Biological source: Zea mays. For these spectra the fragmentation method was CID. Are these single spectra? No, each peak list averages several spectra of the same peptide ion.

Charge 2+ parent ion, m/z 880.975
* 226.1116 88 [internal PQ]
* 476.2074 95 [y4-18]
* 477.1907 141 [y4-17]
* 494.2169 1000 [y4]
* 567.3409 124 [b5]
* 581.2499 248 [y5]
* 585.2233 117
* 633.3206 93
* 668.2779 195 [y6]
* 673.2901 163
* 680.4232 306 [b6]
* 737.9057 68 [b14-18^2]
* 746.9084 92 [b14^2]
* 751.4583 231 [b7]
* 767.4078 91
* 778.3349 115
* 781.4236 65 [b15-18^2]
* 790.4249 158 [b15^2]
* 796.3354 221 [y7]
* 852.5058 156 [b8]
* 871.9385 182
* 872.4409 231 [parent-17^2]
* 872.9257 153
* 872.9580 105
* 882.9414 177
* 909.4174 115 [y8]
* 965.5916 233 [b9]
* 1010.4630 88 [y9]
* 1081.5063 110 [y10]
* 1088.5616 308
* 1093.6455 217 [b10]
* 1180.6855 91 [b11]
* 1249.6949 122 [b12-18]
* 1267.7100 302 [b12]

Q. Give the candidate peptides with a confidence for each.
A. DLKPLLATLQSSPQSY (very high)

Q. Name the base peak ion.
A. Assignment for m/z 494.2169: y4, i.e. the last 4 residues (PQSY), charge 1+.

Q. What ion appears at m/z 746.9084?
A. m/z 746.9084: b14^2, the first 14 residues (DLKPLLATLQSSPQ), charge 2+.

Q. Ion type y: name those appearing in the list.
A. y4, y5, y6, y7, y8, y9 and y10.